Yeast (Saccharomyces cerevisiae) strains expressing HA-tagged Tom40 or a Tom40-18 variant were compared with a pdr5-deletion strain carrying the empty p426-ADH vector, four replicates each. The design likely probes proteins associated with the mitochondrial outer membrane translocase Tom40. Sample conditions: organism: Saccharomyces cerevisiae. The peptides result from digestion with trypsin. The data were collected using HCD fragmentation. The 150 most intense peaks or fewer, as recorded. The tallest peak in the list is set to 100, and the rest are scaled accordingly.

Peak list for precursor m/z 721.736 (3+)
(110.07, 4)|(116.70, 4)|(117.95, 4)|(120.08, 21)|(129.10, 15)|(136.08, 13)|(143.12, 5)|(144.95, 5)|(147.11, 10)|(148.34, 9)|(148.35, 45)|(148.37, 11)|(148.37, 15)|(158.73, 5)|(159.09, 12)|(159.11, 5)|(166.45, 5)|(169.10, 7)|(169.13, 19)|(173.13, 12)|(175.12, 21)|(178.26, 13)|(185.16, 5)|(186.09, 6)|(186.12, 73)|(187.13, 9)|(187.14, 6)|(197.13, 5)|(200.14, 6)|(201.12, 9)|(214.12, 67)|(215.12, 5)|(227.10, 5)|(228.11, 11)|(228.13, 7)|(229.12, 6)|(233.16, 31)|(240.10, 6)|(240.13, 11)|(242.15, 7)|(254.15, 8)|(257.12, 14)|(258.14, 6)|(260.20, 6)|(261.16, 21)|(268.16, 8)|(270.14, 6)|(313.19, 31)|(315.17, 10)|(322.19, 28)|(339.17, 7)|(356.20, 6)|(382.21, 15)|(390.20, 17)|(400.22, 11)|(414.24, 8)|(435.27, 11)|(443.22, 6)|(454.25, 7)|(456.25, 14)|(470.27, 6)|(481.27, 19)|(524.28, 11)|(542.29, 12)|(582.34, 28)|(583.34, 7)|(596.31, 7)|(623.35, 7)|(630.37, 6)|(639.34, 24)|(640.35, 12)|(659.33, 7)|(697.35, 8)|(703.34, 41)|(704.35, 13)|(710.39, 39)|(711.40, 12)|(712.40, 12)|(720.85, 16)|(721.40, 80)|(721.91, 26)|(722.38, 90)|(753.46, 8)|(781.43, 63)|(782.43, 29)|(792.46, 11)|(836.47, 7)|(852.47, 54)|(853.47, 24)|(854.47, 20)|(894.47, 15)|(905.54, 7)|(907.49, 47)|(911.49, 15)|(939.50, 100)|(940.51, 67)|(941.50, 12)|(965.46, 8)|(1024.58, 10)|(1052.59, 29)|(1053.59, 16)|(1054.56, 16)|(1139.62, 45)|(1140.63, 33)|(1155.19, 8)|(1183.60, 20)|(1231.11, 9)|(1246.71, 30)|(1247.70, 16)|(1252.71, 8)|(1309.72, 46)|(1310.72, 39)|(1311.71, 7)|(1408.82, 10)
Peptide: NVVSVQQVGLSLSAAQFLFR
Est. probability: 0.99
Elemental formula: C98H159N27O28; Theoretical neutral mass: 2162.1848 Da; Explained intensity: 55%; Bond coverage: 15 of 19; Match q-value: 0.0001; Observed mass: 2162.186 Da
What each peak is: 175.12 = y1 +R, 322.19 = y2 +F, 435.27 = y3 +L, 582.34 = y4 +F, 710.39 = y5 +Q, 781.43 = y6 +A, 852.47 = y7 +A, 939.50 = y8 +S, 1052.59 = y9 +L, 1139.62 = y10 +S, 1252.71 = y11 +L, 1309.72 = y12 +G, 214.12 = b2 +NV, 313.19 = b3 +V, 400.22 = b4 +S, 911.49 = b9, 1024.58 = b10 +L, 1311.71 = b13 +SLS, 382.21 = b4-H2O, 481.27 = b5-H2O, 836.47 = b8-H2O, 894.47 = b9-NH3, 186.12 = a2, 173.13 = int LS-CO, 200.14 = int VQ-CO, 201.12 = int LS, 228.13 = int VQ, 233.16 = int FL-CO, 240.13 = int GLS-H2O, 257.12 = int QQ, 258.14 = int GLS, 261.16 = int FL, 315.17 = int SVQ, 414.24 = int VSVQ, 120.08 = Imm-F, 187.13 = a2 isotope, 215.12 = b2 isotope, 711.40 = y5 isotope, 782.43 = y6 isotope, 853.47 = y7 isotope, 854.47 = y7 2nd isotope, 940.51 = y8 isotope, 1053.59 = y9 isotope, 1140.63 = y10 isotope, 1310.72 = y12 isotope